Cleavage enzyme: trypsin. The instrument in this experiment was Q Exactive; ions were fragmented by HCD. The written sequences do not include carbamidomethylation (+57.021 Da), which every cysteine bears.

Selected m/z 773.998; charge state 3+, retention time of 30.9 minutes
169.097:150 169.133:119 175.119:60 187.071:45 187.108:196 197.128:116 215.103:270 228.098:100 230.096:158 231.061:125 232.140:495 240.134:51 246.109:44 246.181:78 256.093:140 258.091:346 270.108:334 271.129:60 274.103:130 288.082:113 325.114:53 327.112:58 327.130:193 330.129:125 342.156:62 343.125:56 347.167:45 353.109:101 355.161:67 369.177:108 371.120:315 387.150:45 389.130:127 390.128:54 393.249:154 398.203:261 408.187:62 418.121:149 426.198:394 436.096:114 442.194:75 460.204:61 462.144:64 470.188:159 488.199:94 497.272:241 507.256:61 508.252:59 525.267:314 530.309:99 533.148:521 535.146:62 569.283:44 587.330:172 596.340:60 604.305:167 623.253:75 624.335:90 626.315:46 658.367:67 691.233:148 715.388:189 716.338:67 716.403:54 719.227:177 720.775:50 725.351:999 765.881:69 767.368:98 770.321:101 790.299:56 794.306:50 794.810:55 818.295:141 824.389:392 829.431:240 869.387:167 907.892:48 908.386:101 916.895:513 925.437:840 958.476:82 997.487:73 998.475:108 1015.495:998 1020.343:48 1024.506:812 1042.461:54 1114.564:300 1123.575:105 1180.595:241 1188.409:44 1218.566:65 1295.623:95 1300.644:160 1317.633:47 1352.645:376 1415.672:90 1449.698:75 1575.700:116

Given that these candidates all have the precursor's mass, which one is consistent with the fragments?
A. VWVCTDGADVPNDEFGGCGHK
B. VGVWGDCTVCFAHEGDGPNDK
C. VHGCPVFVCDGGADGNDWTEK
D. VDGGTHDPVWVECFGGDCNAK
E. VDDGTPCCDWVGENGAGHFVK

VDDGTPCCDWVGENGAGHFVK, listed as E.

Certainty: confident, 99%
Explained peaks:
1015.50	y10
533.15	PCCD internal
916.90	y16++
1114.56	y11
215.10	b2
829.43	y8
187.11	a2
715.39	y7
719.23	PCCDW internal
587.33	y5
1300.64	y12
470.19	b5-H2O
393.25	y3
418.12	PCC internal
818.30	PCCDWV internal
256.09	DGT-H2O internal
274.10	DGT internal
389.13	DDGT internal
330.13	b3
1575.70	y14
197.13	y3++
436.10	CCD internal
288.08	DDG internal
998.48	y10-NH3
908.39	y16-NH3++
530.31	y4
488.20	b5
1415.67	y13
958.48	y9
246.18	y2
997.49	y10-H2O
658.37	y6
462.14	CDW internal
342.16	GHF internal
460.20	a5
508.25	y10++
907.89	y16-H2O++
1020.34	b9
387.15	b4
1188.41	b10-H2O